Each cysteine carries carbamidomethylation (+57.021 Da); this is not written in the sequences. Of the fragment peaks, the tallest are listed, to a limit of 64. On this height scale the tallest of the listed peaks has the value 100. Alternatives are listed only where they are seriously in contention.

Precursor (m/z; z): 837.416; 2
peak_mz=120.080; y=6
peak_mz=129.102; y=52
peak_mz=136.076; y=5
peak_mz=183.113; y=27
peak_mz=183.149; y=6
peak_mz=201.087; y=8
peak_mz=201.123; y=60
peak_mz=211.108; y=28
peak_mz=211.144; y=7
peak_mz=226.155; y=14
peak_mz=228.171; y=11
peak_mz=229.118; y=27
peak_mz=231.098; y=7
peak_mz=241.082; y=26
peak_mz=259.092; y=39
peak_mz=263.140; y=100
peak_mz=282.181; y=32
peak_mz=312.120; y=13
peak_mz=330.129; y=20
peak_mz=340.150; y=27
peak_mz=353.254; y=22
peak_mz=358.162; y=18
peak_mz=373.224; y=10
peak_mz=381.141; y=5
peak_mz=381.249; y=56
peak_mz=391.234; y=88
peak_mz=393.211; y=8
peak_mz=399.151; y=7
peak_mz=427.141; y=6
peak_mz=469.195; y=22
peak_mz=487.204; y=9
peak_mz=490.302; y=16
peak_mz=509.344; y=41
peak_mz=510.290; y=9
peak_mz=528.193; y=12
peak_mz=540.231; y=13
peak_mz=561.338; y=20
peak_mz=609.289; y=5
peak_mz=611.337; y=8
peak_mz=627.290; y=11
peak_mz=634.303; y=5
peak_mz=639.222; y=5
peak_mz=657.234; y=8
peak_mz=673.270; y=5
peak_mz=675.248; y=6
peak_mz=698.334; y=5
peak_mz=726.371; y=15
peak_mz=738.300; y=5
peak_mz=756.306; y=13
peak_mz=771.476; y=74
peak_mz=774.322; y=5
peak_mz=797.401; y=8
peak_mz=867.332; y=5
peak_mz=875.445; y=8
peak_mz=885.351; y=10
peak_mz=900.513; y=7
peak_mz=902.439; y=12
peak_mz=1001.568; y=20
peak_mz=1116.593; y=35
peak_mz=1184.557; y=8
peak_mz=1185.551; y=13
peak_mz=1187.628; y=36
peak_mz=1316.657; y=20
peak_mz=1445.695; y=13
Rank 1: EVEEADTEPLAVKPF (0.99)
Formula: C75H116N16O27 | Calculated monoisotopic mass: 1672.8196 Da | Cleavages seen: 11 of 14 | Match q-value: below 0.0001 | Peptide ends: one end was not made by the enzyme
Peak annotations:
120.080: immonium F
183.149: internal PL-CO
201.087: internal EA
201.123: a2+
211.108: b2-H2O+
211.144: internal PL
226.155: internal KP
228.171: internal VK
229.118: b2+
231.098: internal TE
241.082: internal EE-H2O
259.092: internal EE
263.140: y2+
282.181: internal PLA
312.120: internal EEA-H2O
330.129: internal EEA
340.150: b3-H2O+
358.162: b3+
373.224: y3-H2O+
381.249: internal PLAV
391.234: y3+
469.195: b4-H2O+
487.204: b4+
490.302: y4+
509.344: internal PLAVK
540.231: b5-H2O+
561.338: y5+
673.270: b6+
756.306: b7-H2O+
771.476: y7+
774.322: b7+
885.351: b8-H2O+
900.513: y8+
1001.568: y9+
1116.593: y10+
1187.628: y11+
1316.657: y12+

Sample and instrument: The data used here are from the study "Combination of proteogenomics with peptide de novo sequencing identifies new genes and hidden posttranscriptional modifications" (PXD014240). Sample from Sordaria macrospora. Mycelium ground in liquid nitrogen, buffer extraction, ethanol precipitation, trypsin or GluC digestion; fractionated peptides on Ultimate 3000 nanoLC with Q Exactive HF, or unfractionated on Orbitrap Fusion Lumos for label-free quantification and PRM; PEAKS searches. Recorded for this sample: strain: R19027 (wild type); genotype: wild type; genome: PRJNA391581; material: mycelium; time: 7 days; medium: BMM liquid medium; method: trypsin digestion, pH 8. Proteins were subjected to digestion with trypsin.